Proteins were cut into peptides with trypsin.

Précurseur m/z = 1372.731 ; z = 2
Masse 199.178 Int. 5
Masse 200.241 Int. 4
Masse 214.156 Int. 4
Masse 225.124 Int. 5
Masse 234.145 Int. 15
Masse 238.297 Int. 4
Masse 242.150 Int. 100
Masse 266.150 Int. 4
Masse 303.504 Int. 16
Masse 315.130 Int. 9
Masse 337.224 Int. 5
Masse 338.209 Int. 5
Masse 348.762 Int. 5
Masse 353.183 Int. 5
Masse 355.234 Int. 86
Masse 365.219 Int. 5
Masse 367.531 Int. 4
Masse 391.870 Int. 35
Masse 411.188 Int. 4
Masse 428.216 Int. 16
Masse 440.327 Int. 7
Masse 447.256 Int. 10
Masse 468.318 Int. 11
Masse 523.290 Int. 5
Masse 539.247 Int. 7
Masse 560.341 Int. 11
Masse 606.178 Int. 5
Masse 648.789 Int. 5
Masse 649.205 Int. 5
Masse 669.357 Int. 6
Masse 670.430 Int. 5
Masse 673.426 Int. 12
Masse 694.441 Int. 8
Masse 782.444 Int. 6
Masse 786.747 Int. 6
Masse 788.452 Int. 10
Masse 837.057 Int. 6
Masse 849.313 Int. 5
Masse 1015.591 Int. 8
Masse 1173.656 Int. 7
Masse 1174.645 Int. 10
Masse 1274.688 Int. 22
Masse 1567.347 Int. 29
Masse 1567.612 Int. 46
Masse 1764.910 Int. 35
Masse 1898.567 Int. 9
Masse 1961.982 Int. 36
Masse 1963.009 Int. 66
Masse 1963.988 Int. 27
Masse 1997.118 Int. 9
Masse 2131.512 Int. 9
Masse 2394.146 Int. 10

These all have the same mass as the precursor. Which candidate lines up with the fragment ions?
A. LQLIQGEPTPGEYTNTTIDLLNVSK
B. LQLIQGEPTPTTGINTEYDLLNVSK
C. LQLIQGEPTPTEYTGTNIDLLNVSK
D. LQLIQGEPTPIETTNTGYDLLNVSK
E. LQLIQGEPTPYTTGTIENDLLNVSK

The answer is LQLIQGEPTPTEYTGTNIDLLNVSK, option C. b and y ions matched to peaks: 11 for A, 11 for B, 14 for C, 11 for D and 11 for E.

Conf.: high
Explained peaks:
234.15	y2 +SK
447.26	y4 +NV
560.34	y5 +L
673.43	y6 +L
788.45	y7 +D
1015.59	y9 +NI
1173.66	y11 +GT
1274.69	y12 +T
1764.91	y16
1963.01	y18 +PT
242.15	b2 +LQ
355.23	b3 +L
468.32	b4 +I
782.44	b7 +QGE
225.12	b2-NH3
337.22	b3-H2O
338.21	b3-NH3
214.16	a2
440.33	a4
315.13	QGE internal
428.22	IQGE internal